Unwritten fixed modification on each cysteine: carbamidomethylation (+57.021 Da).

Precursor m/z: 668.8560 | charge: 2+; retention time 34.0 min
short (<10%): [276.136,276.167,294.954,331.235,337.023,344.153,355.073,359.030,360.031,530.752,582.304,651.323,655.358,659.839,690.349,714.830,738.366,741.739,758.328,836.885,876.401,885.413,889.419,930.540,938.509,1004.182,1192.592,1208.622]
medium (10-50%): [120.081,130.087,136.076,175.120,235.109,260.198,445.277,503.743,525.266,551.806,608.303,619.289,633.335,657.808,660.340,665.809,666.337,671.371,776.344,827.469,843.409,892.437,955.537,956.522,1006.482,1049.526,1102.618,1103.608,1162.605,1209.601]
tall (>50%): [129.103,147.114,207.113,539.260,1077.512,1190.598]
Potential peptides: {"AYFQRPENALK": 0.99}
PTMs: none; Formula: C61H93N17O17; Calculated monoisotopic mass: 1335.6935 Da; Intensity explained: 76%; Protein: Eukaryotic translation initiation factor 3 subunit A (EIF3A, Q14152); Protein positions: 3-13; Observed mass: 1335.697 Da; Order not fixed by the main ion series: P6-E7
Peak assignments: [(120.081, "imm F"), (129.103, "y1-H2O"), (130.087, "y1-NH3"), (136.076, "imm Y"), (147.114, "y1"), (207.113, "a2"), (235.109, "b2"), (260.198, "y2"), (276.136, "int(FQ)"), (331.235, "y3"), (445.277, "y4"), (503.743, "b8 2+"), (525.266, "int(PENAL)"), (530.752, "b9-NH3 2+"), (539.260, "b9 2+"), (551.806, "y9 2+"), (633.335, "y10 2+"), (660.340, "precursor-NH3 2+"), (666.337, "b5"), (671.371, "y6"), (827.469, "y7"), (892.437, "b7"), (938.509, "y8-NH3"), (955.537, "y8"), (1006.482, "b8"), (1049.526, "a9"), (1077.512, "b9"), (1102.618, "y9"), (1162.605, "a10"), (1190.598, "b10")]

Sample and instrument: This one is from Homo sapiens. Ion dissociation was performed by HCD.